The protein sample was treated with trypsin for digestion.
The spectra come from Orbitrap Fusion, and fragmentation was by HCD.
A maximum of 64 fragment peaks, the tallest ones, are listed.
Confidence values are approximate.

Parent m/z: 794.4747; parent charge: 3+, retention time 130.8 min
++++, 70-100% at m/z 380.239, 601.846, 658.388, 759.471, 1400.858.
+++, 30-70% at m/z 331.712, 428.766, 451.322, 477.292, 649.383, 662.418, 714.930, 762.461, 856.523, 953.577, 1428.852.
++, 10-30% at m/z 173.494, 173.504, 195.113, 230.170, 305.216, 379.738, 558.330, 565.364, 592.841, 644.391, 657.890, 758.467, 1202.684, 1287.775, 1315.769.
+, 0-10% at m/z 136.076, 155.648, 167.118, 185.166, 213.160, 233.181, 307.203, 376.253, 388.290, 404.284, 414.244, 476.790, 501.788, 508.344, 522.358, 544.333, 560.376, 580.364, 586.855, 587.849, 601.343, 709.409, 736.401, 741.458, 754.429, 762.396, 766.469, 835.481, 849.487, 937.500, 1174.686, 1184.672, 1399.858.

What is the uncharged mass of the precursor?
Subtract 1.00728 from the m/z and multiply the result by 3: 2380.402 Da.

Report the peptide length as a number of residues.
Peptide length = 19 residues.

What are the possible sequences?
{"(tmtpro)-ARPTSAGGLSLLPPPPGGK(tmtpro)": "99%"}

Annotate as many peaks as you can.
internal PP-28 at 167.118, internal PP at 195.113, cleaved tag at 305.216, y_4^2 at 331.712, b_1 at 376.253, y_5^2 at 380.239, y_6^2 at 428.766, y_1 at 451.322, y_7^2 at 477.292, b_8^2 at 501.788, y_2 at 508.344, b_9^2 at 558.330, y_3 at 565.364, b_10-18^2 at 592.841, b_10^2 at 601.846, b_11-18^2 at 649.383, b_11^2 at 658.388, y_4 at 662.418, b_12^2 at 714.930, y_5 at 759.471, y_6 at 856.523, y_7 at 953.577, a_10 at 1174.686, b_10-18 at 1184.672, b_10 at 1202.684, a_11 at 1287.775, b_11 at 1315.769, a_12 at 1400.858, b_12 at 1428.852